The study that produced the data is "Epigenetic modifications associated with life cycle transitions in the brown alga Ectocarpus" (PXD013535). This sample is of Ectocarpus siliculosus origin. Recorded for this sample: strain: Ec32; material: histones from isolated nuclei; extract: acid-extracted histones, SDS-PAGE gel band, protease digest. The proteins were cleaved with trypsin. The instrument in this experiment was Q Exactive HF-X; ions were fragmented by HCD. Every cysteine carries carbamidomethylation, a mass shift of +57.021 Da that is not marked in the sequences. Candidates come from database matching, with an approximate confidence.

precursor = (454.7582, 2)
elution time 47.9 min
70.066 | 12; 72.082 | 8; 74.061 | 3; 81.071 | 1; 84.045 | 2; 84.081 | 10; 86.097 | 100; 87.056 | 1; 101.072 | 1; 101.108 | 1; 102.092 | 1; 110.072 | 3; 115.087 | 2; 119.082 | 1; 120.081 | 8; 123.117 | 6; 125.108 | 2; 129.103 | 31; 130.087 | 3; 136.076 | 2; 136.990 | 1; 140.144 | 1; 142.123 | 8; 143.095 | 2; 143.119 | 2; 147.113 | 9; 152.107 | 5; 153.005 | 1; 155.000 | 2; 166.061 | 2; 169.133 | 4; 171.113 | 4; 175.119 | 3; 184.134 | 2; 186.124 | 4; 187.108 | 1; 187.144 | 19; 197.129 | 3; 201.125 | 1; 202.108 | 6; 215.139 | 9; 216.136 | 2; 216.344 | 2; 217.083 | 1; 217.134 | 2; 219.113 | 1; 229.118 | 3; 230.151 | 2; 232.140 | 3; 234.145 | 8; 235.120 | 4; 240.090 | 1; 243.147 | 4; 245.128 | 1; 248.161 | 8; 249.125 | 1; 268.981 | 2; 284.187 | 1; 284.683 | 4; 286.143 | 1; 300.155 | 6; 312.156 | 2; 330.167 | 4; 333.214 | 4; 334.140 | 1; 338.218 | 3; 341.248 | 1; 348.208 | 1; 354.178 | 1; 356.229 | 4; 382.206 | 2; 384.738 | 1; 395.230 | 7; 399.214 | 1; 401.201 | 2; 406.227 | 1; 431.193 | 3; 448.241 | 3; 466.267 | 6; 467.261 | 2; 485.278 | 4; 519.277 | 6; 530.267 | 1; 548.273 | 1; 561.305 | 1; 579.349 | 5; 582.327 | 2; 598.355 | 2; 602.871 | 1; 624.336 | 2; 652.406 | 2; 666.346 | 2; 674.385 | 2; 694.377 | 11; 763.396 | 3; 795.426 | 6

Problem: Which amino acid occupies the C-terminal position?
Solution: Lysine, i.e. K.

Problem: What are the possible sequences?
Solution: LTDLAFTK (confident)

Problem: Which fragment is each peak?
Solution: 74.061 (imm(T)) | 84.081 (imm(K-NH3)) | 86.097 (imm(L/I)) | 101.108 (imm(K)) | 120.081 (imm(F)) | 129.103 (y1-H2O) | 130.087 (y1-NH3) | 147.113 (y1) | 187.144 (a2) | 197.129 (b2-H2O) | 201.125 (internal DL-CO) | 215.139 (b2) | 217.083 (internal TD) | 219.113 (internal AF) | 229.118 (internal DL) | 230.151 (y2-H2O) | 248.161 (y2) | 249.125 (internal FT) | 300.155 (internal DLA) | 312.156 (b3-H2O) | 330.167 (b3) | 395.230 (y3) | 401.201 (internal TDLA) | 466.267 (y4) | 579.349 (y5) | 694.377 (y6) | 795.426 (y7)
Probable second peptide in the scan: LGGKLEPFADVSK, charge 3, m/z 454.25; its peaks: 171.113 (b2) | 234.145 (y2) | 333.214 (y3) | 356.229 (b4) | 448.241 (y4) | 519.277 (y5) | 598.355 (b6) | 666.346 (y6) | 763.396 (y7)